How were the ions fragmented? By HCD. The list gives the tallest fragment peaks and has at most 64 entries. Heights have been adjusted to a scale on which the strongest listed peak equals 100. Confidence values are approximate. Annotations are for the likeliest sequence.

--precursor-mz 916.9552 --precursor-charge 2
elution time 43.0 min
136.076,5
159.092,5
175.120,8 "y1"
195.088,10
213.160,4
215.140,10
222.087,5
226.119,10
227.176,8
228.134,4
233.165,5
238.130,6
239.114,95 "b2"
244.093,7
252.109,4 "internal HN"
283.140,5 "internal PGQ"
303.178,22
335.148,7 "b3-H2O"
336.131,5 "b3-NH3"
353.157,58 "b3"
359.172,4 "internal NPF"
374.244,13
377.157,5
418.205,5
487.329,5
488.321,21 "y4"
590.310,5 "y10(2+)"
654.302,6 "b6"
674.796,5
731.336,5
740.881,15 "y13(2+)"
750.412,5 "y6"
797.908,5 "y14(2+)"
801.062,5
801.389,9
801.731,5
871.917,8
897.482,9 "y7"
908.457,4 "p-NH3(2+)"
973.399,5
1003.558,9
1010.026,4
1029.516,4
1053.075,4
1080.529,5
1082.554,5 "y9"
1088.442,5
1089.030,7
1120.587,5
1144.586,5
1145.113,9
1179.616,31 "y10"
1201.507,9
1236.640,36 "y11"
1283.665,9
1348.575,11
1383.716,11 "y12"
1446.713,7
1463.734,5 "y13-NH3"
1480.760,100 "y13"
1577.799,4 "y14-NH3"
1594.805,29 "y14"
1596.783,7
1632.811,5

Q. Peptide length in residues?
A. Its length is 16 residues.

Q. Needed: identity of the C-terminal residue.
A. Arginine [R].

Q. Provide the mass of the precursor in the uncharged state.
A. Mass (neutral) 1831.896 Da, computed as (m/z − 1.00728) × 2.

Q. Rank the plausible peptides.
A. THNPFGPGQFFDLSIR
Assignment confidence: 0.99

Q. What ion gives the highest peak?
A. m/z 1480.760 is labelled y13, which refers to the last 13 residues (PFGPGQFFDLSIR), charge 1+.

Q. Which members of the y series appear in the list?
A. y1, y4, y6, y7, y9, y10, y11, y12, y13 and y14.